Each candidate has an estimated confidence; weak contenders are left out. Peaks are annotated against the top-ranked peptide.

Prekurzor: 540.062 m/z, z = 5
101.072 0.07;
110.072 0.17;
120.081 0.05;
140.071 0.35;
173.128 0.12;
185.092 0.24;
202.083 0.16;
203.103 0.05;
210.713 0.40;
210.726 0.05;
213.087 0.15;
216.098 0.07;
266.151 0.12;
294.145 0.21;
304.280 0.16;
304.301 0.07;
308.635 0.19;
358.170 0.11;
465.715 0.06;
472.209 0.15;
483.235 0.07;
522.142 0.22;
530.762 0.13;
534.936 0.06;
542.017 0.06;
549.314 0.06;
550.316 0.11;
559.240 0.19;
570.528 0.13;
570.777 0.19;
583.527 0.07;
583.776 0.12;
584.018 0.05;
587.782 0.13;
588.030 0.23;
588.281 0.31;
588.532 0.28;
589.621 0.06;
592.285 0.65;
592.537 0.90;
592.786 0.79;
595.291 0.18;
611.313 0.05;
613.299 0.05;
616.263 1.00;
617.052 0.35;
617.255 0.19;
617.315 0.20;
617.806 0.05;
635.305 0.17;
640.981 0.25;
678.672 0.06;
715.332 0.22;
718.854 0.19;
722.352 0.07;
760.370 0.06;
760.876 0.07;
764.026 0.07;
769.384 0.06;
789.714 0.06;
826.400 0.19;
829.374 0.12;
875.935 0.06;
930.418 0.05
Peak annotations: 472.209 [y3 +HC(cam)R]; 559.240 [y4 +S]; 616.263 [y5 +G]; 308.635 [y5++]; 715.332 [y6 +V]; 358.170 [y6++]; 829.374 [y7 +N]; 930.418 [y8 +T]; 465.715 [y8++]; 595.291 [y16+++]; 640.981 [y17+++ +H]; 678.672 [y18+++ +I]; 722.352 [y19+++ +M]; 789.714 [y21+++ +SN(deam)]; 592.285 [b10++]; 589.621 [b16+++]; 826.400 [y15-H2O++]; 213.087 [b2-H2O]; 583.776 [b10-NH3++]; 203.103 [a2]; 101.072 [Imm-Q]; 110.072 [Imm-H]; 592.786 [b10++ 13C]
Candidate peptides: {"ETVSN(deam)MIHNRPSLASQTNVGSHC(cam)R": "possible, 40%", "ETVSNMIHN(deam)RPSLASQTNVGSHC(cam)R": "unlikely, 30%", "ETVSNMIHNRPSLASQTNVGSHC(cam)R via the M+1 peak": "unlikely, 15%", "ETVSNMIHNRPSLASQ(deam)TNVGSHC(cam)R": "unlikely, 10%"}
Protein's organism: Homo sapiens

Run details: Source organism: Homo sapiens. Sample conditions: strain: U2OS; material: cells; method: Q Exactive HF; fraction: F6. Digestion was done with trypsin. The fragmentation method was HCD.